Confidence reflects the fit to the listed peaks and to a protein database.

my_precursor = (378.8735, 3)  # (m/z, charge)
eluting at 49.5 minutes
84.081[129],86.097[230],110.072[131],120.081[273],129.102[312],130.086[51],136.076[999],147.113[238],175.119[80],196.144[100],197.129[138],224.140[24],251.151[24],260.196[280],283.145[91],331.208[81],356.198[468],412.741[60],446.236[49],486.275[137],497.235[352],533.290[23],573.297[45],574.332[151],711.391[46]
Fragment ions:
175.119,y(1)
331.208,y(3)
446.236,y(4)
574.332,y(5)
711.391,y(6)
356.198,y(6)²⁺
412.741,y(7)²⁺
486.275,y(8)²⁺
283.145,a(2)
251.151,internal-IH
84.081,K-NH3 immonium
86.097,L/I immonium
110.072,H immonium
120.081,F immonium
136.076,Y immonium
Proposed sequence: YFIHKDGVR
Confidence: high
Modified residues: none | Molecular formula: C53H79N15O13 | Calculated monoisotopic mass: 1133.5982 Da | Error: +0.4 ppm | Cleavages seen: 7 of 8 | From protein: Ribonucleoside-diphosphate reductase (nrdA, Q88NM8) | Organism: Pseudomonas putida

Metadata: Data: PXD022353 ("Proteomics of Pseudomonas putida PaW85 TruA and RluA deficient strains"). Species: Pseudomonas putida KT2440. Conditions of this sample: strain: PaW85 (KT2440 isogenic); material: whole cells; genotype: truA deletion; medium: M9 glucose + casamino acids; time: mid-log phase. Digestion: trypsin. Measurements were performed with LTQ Orbitrap XL as the instrument.